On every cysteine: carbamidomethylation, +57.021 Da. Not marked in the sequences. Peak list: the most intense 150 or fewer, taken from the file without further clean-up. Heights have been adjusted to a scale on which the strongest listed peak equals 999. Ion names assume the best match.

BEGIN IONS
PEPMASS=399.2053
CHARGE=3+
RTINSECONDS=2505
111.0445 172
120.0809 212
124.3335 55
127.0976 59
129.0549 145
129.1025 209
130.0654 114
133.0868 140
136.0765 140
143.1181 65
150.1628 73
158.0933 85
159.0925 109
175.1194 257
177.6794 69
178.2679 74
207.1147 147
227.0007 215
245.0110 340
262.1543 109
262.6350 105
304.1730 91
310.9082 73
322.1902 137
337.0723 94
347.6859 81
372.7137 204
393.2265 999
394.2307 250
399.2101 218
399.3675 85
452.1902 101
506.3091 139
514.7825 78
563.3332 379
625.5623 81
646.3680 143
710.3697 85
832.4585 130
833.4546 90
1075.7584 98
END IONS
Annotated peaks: 175.1194 [y(1)], 322.1902 [y(2)], 393.2265 [y(3)], 506.3091 [y(4)], 563.3332 [y(5)], 710.3697 [y(6)], 158.0933 [y(1)-NH3], 646.3680 [y(6)-CH4SO], 399.2101 [precursor^3+], 120.0809 [imm(F)], 159.0925 [imm(W)], 394.2307 [y(3) 13C]
Match: NGKWM(ox)GIAFR
Estimated confidence: 99%
PTMs: oxidation on M5
Formula: C54H82N16O13S
Precursor mass error: -2.3 ppm
Intensity explained: 47%
Bonds covered: 6 of 9
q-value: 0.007
Protein: Heterogeneous nuclear ribonucleoprotein U-like protein 1 (HNRNPUL1, Q9BUJ2)
Measured neutral mass: 1194.594 Da

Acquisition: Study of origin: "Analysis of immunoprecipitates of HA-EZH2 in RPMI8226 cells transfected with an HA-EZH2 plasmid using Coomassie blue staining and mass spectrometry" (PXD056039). The material is from Homo sapiens. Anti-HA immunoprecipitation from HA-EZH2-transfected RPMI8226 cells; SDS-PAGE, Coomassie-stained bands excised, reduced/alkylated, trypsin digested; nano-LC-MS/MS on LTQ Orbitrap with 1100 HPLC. Recorded for this sample: strain: RPMI8226; material: myeloma cell line immunoprecipitate; genotype: transfected with HA-EZH2 plasmid; treatment: anti-HA immunoprecipitation (bait HA-EZH2); extract: anti-HA immunoprecipitate, SDS-PAGE gel band, trypsin digest. The protease used was trypsin. The instrument in this experiment was LTQ Orbitrap; ions were fragmented by HCD.